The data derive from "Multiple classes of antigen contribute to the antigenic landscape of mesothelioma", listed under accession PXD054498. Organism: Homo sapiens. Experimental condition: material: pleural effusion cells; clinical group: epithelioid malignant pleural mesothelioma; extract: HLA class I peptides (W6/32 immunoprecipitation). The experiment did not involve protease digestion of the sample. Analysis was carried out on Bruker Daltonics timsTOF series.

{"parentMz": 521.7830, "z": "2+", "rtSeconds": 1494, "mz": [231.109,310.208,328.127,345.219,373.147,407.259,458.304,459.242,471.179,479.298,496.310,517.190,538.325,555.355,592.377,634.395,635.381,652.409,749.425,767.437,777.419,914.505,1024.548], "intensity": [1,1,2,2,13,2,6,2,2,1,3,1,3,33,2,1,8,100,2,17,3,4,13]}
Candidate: QFDPPIVAR - 0.99
Modifications: none | Theoretical neutral mass: 1041.5607 Da | Error: -8.9 ppm | Explained intensity: 87% | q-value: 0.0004 | Source protein: Coagulation factor V (F5, P12259) | Species: Homo sapiens | Neutral mass: 1041.551 Da
Ions assigned:
y6 652.409
y5 555.355
y7 767.437
b3-18 373.147
y6-17 635.381
y4 458.304
y8 914.505
y5-17 538.325
y3 345.219
b4-17 471.179
y7-18 749.425
int PPIV 407.259
int PIV 310.208